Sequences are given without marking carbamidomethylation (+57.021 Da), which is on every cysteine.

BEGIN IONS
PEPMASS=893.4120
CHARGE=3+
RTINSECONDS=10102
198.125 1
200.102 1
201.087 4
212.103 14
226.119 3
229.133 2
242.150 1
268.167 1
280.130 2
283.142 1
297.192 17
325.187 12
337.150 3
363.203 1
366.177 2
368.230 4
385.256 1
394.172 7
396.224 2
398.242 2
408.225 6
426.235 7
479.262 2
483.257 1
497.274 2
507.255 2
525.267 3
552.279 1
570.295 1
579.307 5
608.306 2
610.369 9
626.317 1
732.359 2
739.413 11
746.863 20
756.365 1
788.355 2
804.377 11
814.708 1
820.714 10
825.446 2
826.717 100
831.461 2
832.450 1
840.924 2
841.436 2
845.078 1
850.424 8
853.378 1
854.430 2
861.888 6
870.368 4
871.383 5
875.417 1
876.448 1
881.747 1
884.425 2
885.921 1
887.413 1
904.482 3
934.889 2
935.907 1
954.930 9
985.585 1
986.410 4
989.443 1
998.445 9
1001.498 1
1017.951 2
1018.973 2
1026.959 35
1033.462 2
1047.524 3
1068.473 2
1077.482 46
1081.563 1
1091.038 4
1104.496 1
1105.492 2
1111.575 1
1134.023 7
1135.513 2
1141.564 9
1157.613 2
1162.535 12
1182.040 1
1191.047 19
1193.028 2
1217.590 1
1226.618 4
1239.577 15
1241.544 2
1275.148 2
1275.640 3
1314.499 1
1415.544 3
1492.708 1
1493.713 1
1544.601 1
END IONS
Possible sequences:
  EAPGGLTGSWDDGYDRFDEPQPLR (high)
Precursor mass error: +3.6 ppm
Bond coverage: 17 of 23
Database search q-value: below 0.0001
Residues whose order the peaks leave open: E1-A2, G13-D15, P20-Q21, P22-R24
Annotation: y3 (385.26) | y5 (610.37) | y6 (739.41) | y7 (854.43) | y8 (1001.50) | y9 (1157.61) | y9^2 (579.31) | y12 (1492.71) | y12^2 (746.86) | y13^2 (804.38) | y14^2 (861.89) | y15^2 (954.93) | y16^2 (998.45) | y17^2 (1026.96) | y18^2 (1077.48) | y19^2 (1134.02) | y20^2 (1162.54) | y21^2 (1191.05) | y22^2 (1239.58) | y22^3 (826.72) | b2 (201.09) | b6 (525.27) | b7 (626.32) | y3-17 (368.23) | y9-18^2 (570.30) | y14-17^2 (853.38) | y16-18^2 (989.44) | y17-18^2 (1017.95) | y18-18^2 (1068.47) | y21-18^2 (1182.04) | b3-18 (280.13) | b4-18 (337.15) | b5-18 (394.17) | b6-18 (507.26) | b7-18 (608.31) | a6 (497.27) | precursor-18^3 (887.41) | int PQ-28 (198.13) | int PGG (212.10) | int PQ (226.12) | int APGG (283.14) | int PGGL (325.19) | int PGGLT (426.24) | int PGGLTG (483.26) | y12 M+1 (1493.71)

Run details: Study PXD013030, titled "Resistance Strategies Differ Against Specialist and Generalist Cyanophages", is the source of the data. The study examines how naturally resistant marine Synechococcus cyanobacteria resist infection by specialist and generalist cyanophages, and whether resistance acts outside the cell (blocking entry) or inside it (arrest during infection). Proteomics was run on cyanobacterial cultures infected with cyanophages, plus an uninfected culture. Sample conditions: organism: Synechococcus; treatment: cyanophage infection. Digestion: trypsin. The spectra come from Q Exactive, and fragmentation was by HCD.